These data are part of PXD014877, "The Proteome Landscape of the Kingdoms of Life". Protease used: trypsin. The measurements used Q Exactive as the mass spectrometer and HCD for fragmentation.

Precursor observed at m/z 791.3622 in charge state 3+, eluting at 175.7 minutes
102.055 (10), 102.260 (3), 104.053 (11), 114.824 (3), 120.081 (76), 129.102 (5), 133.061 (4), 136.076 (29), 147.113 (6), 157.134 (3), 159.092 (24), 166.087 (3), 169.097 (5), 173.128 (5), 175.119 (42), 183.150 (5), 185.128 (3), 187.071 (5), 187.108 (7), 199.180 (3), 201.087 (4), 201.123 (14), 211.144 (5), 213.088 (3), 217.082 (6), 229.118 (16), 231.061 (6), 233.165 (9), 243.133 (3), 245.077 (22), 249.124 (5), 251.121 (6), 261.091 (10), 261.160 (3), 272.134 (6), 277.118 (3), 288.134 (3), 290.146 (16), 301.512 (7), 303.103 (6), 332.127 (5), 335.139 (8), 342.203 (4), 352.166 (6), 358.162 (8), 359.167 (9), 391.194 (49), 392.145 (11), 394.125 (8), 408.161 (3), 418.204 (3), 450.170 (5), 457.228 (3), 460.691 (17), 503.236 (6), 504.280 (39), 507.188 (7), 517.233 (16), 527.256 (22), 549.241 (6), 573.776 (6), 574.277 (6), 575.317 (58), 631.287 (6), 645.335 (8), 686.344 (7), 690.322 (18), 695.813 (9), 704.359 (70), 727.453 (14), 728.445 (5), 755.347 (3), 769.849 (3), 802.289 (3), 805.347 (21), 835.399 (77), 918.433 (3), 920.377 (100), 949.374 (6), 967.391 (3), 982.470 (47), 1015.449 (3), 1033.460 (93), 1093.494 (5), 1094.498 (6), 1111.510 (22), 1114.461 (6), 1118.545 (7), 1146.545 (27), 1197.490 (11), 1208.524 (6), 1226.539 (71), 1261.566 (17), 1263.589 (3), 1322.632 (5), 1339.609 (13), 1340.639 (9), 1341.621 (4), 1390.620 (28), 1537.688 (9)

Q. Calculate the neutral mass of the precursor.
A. In daltons, 2371.065, from (m/z − 1.00728) × 3.

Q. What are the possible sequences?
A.
  DRSPAYDDLIDEFMEAITDR: 99%

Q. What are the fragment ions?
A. 920.377 [b8]; 1033.460 [b9]; 835.399 [y7]; 120.081 [F immonium]; 1226.539 [y10]; 704.359 [y6]; 575.317 [y5]; 391.194 [y3]; 982.470 [y8]; 175.119 [y1]; 504.280 [y4]; 136.076 [Y immonium]; 1390.620 [b12]; 1146.545 [b10]; 245.077 [int(DE)]; 1111.510 [y9]; 527.256 [b5]; 805.347 [b7]; 690.322 [b6]; 1261.566 [b11]; 460.691 [b8^2]; 229.118 [int(DL)]; 517.233 [b9^2]; 290.146 [y2]; 201.123 [int(DL-CO)]; 392.145 [int(DEF)]; 104.053 [M immonium]; 102.055 [E immonium]; 261.091 [int(ME)]; 359.167 [b3]; 695.813 [b12^2]; 1537.688 [b13]; 358.162 [int(IDE)]; 394.125 [int(YDD)]; 1118.545 [a10]; 686.344 [y6-H2O]; 631.287 [b11^2]; 1094.498 [y9-H2O iso1]; 574.277 [b10^2 iso1]; 272.134 [b2]; 573.776 [b10^2]; 1208.524 [y10-H2O]; 217.082 [int(TD)]; 231.061 [int(DD)]; 169.097 [int(PA)]; 332.127 [int(MEA)]; 249.124 [int(EF-CO)]; 1093.494 [y9-H2O]; 201.087 [int(EA)]; 342.203 [int(DLI)]; 1015.449 [b9-H2O]; 457.228 [int(DDLI)]; 277.118 [int(EF)]; 408.161 [int(EFM)]; 418.204 [y7^2]; 157.134 [int(AI-CO)]; 185.128 [int(AI)]

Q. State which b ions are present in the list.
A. b2, b3, b5, b6, b7, b8, b9, b10, b11, b12 and b13.

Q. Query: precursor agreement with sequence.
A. The calculated m/z is 791.3619, so the error is +0.4 ppm.

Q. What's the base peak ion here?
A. m/z 920.377 is labelled b8, which refers to the first 8 residues (DRSPAYDD), charge 1+.

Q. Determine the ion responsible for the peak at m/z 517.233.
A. m/z 517.233 is assigned as b9^2, that is, the first 9 residues (DRSPAYDDL), charge 2+.